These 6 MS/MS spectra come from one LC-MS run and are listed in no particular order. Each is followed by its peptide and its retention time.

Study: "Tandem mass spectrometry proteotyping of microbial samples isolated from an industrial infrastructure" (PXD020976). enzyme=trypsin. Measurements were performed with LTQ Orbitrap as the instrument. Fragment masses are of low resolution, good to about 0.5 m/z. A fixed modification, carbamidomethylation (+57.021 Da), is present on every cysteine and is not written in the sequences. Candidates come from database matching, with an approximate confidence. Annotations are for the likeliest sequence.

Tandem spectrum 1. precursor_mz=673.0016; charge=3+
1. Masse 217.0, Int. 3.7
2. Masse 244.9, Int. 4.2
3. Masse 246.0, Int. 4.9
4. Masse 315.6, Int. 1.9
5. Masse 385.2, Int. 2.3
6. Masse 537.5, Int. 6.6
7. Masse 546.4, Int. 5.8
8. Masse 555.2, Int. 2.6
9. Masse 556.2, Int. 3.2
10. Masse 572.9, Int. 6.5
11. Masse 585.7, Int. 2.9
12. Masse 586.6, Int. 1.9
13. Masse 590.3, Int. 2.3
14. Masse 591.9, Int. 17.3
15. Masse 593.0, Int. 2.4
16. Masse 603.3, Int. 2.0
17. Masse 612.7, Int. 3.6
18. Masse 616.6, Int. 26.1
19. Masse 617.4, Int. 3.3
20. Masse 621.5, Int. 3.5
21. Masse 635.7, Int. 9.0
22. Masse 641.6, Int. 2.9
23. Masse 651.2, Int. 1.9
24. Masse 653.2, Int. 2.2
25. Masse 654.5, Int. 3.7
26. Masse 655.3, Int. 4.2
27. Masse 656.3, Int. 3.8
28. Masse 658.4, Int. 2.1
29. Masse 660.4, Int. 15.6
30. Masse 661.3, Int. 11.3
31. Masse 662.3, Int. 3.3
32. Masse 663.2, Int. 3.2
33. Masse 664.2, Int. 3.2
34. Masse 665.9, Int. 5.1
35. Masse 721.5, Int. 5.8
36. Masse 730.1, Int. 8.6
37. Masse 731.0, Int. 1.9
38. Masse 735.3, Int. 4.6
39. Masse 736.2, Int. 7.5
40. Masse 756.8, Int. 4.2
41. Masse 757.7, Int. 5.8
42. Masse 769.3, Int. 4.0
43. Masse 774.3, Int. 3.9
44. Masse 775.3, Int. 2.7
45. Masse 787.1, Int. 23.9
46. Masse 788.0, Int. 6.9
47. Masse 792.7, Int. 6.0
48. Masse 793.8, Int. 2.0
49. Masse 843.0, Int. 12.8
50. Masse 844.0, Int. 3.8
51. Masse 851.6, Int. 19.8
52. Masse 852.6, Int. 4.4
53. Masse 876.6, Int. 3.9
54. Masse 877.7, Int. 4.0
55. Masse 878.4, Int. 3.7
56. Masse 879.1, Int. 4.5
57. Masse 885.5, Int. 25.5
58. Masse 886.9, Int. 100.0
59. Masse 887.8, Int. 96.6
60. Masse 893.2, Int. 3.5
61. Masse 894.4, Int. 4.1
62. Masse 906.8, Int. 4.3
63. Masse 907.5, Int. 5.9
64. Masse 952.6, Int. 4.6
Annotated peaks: 572.9 -> y(12) 2+ | 591.9 -> y(18) 3+ | 616.6 -> y(13) 2+ | 635.7 -> y(19) 3+ | 730.1 -> y(15) 2+ | 787.1 -> y(16) 2+ | 851.6 -> y(17) 2+ | 886.9 -> y(18) 2+ | 952.6 -> y(19) 2+
Leading candidate: LMAENNLSAGQVAGTGRDGR (very high)
Retention time: 12.0 min

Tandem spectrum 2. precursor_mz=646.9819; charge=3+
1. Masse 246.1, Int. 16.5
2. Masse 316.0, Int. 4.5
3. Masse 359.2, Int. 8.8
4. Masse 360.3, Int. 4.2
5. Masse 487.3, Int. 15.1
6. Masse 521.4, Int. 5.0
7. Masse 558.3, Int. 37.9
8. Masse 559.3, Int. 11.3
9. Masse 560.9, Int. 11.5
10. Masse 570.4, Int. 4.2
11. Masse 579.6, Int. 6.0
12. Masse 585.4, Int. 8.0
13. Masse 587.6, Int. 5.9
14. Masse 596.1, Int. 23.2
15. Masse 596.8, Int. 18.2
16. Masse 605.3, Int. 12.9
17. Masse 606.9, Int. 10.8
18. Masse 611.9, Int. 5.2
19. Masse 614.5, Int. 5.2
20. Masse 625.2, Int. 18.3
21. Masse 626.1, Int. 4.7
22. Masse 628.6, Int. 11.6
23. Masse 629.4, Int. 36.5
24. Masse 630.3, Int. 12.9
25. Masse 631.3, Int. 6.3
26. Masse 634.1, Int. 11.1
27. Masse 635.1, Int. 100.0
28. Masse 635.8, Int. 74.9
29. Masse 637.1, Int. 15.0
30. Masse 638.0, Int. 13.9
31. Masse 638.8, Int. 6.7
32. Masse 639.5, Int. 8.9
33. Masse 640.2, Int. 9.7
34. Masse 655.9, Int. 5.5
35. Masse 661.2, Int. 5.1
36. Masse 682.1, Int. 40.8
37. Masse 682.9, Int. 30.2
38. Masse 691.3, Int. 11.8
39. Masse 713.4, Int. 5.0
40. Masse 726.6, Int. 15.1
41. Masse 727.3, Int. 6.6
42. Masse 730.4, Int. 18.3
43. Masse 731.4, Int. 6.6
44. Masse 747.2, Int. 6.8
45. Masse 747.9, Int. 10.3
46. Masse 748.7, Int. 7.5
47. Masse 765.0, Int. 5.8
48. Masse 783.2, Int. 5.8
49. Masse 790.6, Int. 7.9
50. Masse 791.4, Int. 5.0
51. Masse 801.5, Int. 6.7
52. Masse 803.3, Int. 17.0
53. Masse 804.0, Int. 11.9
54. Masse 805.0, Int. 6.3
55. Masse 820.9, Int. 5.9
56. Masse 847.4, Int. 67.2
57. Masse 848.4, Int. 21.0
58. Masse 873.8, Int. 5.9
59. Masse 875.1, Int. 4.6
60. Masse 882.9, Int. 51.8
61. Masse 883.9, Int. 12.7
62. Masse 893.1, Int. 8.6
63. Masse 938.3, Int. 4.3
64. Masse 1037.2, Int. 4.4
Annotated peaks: 246.1 -> y(2) | 316.0 -> b(2) | 359.2 -> y(3) | 487.3 -> y(4) | 558.3 -> y(5) | 559.3 -> y(5) iso1 | 560.9 -> b(10)-H2O 2+ | 605.3 -> b(11) 2+ | 629.4 -> y(6) | 630.3 -> y(6) iso1 | 655.9 -> b(12) 2+ | 691.3 -> b(13) 2+ | 713.4 -> y(7)-NH3 | 730.4 -> y(7) | 731.4 -> y(7) iso1 | 801.5 -> y(8) | 847.4 -> b(16) 2+ | 882.9 -> b(17) 2+
Leading candidate: WEYQSAQGSTATAAQIAR (very high)
Retention time: 15.6 min

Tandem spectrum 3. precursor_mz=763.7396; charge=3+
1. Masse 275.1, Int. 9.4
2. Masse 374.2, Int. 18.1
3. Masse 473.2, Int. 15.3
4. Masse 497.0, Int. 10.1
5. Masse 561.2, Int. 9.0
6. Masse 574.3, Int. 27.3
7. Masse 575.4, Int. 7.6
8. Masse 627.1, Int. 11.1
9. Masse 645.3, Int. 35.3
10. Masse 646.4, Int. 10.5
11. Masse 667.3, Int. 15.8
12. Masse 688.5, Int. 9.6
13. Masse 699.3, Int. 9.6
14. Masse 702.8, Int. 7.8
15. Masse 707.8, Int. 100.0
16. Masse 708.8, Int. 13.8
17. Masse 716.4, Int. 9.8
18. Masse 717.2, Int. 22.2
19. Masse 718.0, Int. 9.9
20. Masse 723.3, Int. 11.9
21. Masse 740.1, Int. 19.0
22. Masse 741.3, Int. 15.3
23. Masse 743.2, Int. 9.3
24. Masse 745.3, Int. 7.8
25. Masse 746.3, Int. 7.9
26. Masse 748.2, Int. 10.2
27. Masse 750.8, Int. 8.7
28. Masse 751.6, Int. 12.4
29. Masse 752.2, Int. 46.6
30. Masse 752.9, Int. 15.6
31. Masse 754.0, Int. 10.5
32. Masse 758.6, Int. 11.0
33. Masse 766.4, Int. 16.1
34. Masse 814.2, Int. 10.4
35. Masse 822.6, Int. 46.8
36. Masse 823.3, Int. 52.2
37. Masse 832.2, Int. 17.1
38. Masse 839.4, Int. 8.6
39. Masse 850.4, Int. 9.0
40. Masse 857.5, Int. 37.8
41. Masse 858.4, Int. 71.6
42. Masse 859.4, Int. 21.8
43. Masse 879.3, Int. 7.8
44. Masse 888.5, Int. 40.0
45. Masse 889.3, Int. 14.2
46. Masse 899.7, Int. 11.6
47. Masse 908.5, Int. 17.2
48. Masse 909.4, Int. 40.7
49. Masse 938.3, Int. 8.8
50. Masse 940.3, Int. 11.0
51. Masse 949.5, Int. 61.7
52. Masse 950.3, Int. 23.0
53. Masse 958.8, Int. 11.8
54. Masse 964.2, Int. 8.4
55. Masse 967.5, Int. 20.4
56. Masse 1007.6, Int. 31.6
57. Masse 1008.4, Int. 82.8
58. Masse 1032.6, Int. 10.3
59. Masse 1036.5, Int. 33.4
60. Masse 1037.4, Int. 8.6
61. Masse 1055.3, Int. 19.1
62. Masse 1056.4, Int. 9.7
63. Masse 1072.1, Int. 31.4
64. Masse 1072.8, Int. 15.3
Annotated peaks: 275.1 -> y(3) | 374.2 -> y(4) | 473.2 -> y(5) | 574.3 -> y(6) | 575.4 -> y(6) iso1 | 645.3 -> y(7) | 646.4 -> y(7) iso1 | 667.3 -> b(13) 2+ | 707.8 -> b(14)-H2O 2+ | 723.3 -> b(8)-NH3 | 766.4 -> b(15) 2+ or y(15)-H2O 2+ | 823.3 -> b(16) 2+ | 832.2 -> y(16) 2+ | 857.5 -> y(9) | 858.4 -> b(17) 2+ | 879.3 -> y(17)-H2O 2+ | 888.5 -> y(17) 2+ | 909.4 -> b(18) 2+ | 938.3 -> y(18) 2+ | 949.5 -> b(19)-H2O 2+ | 958.8 -> b(19) 2+ | 1008.4 -> b(20) 2+ | 1036.5 -> b(21) 2+ | 1072.1 -> b(22) 2+
Leading candidate: QASGAVLLDM(+15.99)DDTVVLATVVGAK (very high)
Retention time: 27.7 min

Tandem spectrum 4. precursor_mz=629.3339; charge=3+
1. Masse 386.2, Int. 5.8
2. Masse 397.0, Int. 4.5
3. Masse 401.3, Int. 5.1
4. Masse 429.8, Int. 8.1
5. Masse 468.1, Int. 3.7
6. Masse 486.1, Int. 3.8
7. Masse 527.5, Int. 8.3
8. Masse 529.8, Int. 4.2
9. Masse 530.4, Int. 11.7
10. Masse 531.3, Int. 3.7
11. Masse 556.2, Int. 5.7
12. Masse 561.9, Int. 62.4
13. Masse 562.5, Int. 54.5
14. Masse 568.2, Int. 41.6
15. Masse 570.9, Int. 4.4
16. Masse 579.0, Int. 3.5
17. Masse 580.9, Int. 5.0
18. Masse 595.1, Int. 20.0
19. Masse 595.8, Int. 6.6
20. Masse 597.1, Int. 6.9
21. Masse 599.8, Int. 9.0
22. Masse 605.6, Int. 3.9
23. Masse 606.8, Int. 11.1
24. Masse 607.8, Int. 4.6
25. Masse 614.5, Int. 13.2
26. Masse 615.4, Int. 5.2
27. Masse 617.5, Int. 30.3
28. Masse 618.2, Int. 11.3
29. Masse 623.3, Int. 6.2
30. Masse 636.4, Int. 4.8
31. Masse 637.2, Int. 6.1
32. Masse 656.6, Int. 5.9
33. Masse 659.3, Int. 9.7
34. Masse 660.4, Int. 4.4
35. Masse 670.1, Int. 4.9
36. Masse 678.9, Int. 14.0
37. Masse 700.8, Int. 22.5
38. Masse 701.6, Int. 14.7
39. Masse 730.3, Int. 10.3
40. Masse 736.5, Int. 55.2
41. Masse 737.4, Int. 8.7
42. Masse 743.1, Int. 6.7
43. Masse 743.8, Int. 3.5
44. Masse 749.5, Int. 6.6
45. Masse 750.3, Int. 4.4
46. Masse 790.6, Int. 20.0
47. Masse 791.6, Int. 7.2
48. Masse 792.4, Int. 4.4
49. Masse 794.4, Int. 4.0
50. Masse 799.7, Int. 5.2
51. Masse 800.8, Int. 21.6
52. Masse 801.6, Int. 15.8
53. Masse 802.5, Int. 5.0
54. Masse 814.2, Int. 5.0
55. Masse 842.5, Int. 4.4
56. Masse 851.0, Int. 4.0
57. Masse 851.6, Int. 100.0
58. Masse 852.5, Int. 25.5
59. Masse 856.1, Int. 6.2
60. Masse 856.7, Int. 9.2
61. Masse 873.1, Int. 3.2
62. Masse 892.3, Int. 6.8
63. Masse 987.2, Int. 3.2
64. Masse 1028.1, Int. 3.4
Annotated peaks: 401.3 -> y(3) | 429.8 -> y(7) 2+ | 486.1 -> b(5) | 530.4 -> y(4) | 531.3 -> y(4) iso1 | 568.2 -> y(15) 3+ | 614.5 -> b(12) 2+ | 636.4 -> y(11) 2+ | 659.3 -> y(5) | 660.4 -> y(5) iso1 | 678.9 -> b(13) 2+ | 700.8 -> y(12) 2+ | 730.3 -> y(6) | 736.5 -> y(13) 2+ | 800.8 -> y(14) 2+ | 851.6 -> y(15) 2+ | 856.7 -> b(16) 2+
Leading candidate: ALTEAEGNLEKAEEILR (very high)
Retention time: 20.3 min

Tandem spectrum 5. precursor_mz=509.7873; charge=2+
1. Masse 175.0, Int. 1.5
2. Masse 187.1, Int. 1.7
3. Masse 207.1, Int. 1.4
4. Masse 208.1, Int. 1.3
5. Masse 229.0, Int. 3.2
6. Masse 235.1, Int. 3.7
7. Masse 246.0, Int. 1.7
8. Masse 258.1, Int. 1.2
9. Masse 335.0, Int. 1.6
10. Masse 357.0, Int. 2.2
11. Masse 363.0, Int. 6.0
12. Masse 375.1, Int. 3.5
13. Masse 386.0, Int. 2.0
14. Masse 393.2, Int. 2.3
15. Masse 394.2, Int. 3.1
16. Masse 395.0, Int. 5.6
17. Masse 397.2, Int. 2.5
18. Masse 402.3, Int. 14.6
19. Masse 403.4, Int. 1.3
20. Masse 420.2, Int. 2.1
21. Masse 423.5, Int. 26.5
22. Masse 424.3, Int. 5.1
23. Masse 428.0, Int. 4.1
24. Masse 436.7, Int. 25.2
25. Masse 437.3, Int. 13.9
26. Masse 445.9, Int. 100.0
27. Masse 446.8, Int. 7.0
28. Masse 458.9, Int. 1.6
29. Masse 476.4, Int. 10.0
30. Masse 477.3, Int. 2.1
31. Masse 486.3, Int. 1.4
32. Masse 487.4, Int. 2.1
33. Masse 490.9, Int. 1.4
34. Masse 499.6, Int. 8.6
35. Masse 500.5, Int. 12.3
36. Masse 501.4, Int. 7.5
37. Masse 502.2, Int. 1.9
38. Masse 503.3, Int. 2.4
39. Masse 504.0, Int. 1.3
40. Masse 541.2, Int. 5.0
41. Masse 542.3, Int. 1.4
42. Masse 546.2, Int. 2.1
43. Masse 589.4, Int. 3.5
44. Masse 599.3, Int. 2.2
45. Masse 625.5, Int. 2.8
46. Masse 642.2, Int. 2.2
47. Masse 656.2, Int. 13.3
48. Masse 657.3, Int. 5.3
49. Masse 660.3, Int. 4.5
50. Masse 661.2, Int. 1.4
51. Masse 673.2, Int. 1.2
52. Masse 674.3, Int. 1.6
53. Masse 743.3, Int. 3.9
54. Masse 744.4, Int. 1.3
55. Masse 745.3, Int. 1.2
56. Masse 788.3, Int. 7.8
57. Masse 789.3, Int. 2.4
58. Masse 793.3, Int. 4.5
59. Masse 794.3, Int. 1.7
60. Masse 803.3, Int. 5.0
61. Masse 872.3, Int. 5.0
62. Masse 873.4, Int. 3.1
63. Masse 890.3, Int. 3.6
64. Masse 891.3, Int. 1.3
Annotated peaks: 363.0 -> b(4) | 397.2 -> y(7) 2+ | 436.7 -> b(9) 2+ or y(8)-H2O 2+ | 445.9 -> y(8) 2+ | 500.5 -> prec-H2O 2+ | 599.3 -> y(5) | 656.2 -> y(6) | 657.3 -> y(6) iso1 | 743.3 -> b(8) | 744.4 -> b(8) iso1 | 793.3 -> y(7) | 794.3 -> y(7) iso1 | 872.3 -> b(9) | 890.3 -> y(8) | 891.3 -> y(8) iso1
Leading candidate: GAPHGPLLEK (very high)
Retention time: 8.8 min

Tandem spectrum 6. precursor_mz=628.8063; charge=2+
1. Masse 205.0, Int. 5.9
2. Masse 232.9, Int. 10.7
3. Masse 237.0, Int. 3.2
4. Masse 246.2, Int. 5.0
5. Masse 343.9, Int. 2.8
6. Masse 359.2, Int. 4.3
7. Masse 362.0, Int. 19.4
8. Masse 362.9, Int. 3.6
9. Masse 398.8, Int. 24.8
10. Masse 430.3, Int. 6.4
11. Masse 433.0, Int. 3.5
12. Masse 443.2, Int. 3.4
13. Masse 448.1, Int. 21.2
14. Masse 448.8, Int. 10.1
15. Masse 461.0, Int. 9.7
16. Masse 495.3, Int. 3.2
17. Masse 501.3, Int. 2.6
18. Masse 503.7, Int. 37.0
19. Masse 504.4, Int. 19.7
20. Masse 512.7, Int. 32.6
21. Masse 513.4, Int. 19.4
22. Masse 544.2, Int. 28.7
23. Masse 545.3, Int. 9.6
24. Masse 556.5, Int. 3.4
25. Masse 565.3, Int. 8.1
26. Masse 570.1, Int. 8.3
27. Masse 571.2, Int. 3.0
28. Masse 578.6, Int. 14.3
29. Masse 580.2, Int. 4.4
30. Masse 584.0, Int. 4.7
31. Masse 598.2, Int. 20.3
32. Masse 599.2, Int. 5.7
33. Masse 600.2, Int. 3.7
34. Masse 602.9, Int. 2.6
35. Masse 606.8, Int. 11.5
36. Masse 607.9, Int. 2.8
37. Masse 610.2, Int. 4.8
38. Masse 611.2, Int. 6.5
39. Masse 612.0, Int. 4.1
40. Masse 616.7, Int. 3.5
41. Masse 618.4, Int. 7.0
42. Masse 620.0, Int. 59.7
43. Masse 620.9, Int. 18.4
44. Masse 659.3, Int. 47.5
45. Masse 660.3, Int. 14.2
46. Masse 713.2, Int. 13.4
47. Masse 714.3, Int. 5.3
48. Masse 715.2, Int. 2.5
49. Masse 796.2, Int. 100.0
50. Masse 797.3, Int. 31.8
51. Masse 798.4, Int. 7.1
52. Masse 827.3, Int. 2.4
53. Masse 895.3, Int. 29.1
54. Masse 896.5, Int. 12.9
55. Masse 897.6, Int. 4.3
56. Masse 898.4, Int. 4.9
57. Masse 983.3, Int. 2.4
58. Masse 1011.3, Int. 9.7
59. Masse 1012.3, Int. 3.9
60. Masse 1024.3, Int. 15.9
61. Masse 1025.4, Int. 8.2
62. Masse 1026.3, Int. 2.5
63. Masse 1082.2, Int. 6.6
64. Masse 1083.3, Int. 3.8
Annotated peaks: 205.0 -> a(2) | 232.9 -> b(2) | 246.2 -> y(2) | 343.9 -> b(3)-H2O | 359.2 -> y(3) | 362.0 -> b(3) | 362.9 -> b(3) iso1 | 398.8 -> y(7) 2+ | 433.0 -> a(4) | 443.2 -> b(4)-H2O | 448.1 -> y(8) 2+ | 461.0 -> b(4) | 503.7 -> y(9)-H2O 2+ | 512.7 -> y(9) 2+ | 544.2 -> y(5) | 545.3 -> y(5) iso1 | 570.1 -> a(5) | 578.6 -> y(10) 2+ | 580.2 -> b(5)-H2O | 598.2 -> b(5) | 599.2 -> b(5) iso1 | 620.0 -> prec-H2O 2+ | 659.3 -> y(6) | 660.3 -> y(6) iso1 | 713.2 -> b(6) | 714.3 -> b(6) iso1 | 796.2 -> y(7) | 797.3 -> y(7) iso1 | 827.3 -> b(7) | 895.3 -> y(8) | 896.5 -> y(8) iso1 | 983.3 -> a(9) | 1011.3 -> b(9) | 1012.3 -> b(9) iso1 | 1024.3 -> y(9) | 1025.4 -> y(9) iso1
Leading candidate: TMEVHDNAIAR (very high)
Retention time: 8.8 min